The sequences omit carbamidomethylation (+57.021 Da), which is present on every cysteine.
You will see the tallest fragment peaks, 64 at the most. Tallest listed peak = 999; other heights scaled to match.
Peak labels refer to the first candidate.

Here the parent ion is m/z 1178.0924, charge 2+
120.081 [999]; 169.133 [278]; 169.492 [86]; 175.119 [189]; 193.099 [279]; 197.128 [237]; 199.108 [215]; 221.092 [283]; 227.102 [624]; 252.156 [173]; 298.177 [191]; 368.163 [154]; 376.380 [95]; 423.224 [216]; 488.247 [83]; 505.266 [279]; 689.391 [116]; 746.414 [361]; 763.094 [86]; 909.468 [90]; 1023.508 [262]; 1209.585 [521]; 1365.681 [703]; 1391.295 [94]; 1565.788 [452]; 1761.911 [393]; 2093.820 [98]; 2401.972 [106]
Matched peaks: 175.119 [y1 +R], 505.266 [y5], 689.391 [y7 +AL], 746.414 [y8 +G], 909.468 [y9 +Y], 1023.508 [y10 +N], 1209.585 [y11 +W], 1365.681 [y12 +K[Formyl]], 1565.788 [y14 +TV], 1761.911 [y16 +PV], 221.092 [b2 +GY], 368.163 [b3 +F], 488.247 [y5-NH3], 193.099 [a2], 169.133 [int. PV-CO], 197.128 [int. PV], 199.108 [int. PE-CO], 227.102 [int. PE], 423.224 [int. PEPV], 120.081 [Imm-F]
Candidates:
1) GYFPEPVTVK[Formyl]WNYGALSSGVR	0.90
Molecular formula: C110H159N27O31
Calculated monoisotopic mass: 2354.1695 Da
Error: +0.3 ppm
Backbone bonds with an ion: 12 of 20
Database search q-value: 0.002
Precursor neutral mass: 2354.170 Da

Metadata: organism=Homo sapiens. Sample conditions: material: sperm; treatment: anti-DNALI1 immunoprecipitation; extract: immunoprecipitate, in-gel digest. Digestion: trypsin. Data acquired on Orbitrap Fusion. Fragment peaks have been charge-reduced to 1+ wherever their charge could be determined.